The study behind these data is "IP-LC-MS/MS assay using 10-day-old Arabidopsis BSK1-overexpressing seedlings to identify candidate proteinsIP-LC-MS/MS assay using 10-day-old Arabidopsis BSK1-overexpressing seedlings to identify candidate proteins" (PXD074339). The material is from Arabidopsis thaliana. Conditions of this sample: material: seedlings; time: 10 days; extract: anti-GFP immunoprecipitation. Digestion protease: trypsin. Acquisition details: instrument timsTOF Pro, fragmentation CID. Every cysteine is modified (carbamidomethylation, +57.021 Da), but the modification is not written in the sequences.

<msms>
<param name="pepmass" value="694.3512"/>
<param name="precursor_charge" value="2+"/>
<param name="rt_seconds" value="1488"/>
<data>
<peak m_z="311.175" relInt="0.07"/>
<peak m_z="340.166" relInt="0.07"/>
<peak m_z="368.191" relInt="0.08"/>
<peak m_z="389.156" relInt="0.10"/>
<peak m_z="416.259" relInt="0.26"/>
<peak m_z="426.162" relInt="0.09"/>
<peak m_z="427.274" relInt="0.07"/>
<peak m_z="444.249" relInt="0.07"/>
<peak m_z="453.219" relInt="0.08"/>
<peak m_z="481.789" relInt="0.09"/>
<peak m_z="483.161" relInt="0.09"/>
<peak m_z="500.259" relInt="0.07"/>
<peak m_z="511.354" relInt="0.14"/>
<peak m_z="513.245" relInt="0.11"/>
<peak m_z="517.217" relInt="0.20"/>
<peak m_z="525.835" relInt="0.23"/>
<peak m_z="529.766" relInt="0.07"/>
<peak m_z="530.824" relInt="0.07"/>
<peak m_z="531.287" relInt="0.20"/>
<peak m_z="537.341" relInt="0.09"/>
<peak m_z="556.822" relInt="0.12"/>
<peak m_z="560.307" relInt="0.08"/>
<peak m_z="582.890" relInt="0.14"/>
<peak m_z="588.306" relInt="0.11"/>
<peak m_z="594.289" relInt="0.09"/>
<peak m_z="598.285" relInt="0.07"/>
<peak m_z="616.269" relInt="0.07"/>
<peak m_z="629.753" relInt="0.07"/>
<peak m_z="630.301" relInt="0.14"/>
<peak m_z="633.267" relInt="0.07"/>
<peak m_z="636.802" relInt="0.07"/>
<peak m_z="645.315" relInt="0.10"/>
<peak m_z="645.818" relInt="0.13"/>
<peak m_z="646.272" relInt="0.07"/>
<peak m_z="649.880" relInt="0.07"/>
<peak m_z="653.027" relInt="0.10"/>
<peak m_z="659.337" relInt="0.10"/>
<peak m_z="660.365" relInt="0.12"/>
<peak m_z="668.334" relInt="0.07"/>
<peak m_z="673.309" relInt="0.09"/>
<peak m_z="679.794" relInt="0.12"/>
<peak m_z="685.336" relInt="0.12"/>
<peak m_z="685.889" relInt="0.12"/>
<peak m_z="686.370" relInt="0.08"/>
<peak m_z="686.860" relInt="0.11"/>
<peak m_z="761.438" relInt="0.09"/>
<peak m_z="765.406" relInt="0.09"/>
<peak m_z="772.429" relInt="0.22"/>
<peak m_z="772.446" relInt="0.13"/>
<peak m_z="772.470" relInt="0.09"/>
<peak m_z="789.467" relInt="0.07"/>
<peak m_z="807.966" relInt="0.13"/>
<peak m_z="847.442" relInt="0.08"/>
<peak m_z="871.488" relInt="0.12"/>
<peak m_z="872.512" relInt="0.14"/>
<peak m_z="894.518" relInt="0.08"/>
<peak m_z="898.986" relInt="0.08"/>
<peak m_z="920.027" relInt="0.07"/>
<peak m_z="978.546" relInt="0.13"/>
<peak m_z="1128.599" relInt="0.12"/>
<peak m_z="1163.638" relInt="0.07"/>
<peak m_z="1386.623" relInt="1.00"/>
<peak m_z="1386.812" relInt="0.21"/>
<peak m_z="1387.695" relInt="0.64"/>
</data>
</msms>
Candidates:
- VCEQVLQDPTAK (99%)
PTMs: only the fixed ones | Molecular formula: C58H98N16O21S | Monoisotopic mass: 1386.6813 Da | Backbone bonds with an ion: 7 of 11 | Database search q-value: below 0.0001 | Protein match: DNAJ heat shock N-terminal domain-containing protein (At1g21080, F4HWD5) | Position in protein: 281-292 | Species: Arabidopsis thaliana | Precursor neutral mass: 1386.688 Da
Fragment assignments:
- b3, 389.156
- y4, 416.259
- b4, 517.217
- y5, 531.287
- b5, 616.269
- y6, 659.337
- precursor-H2O^2+, 685.336
- y7, 772.429
- y8, 871.488
- y10, 1128.599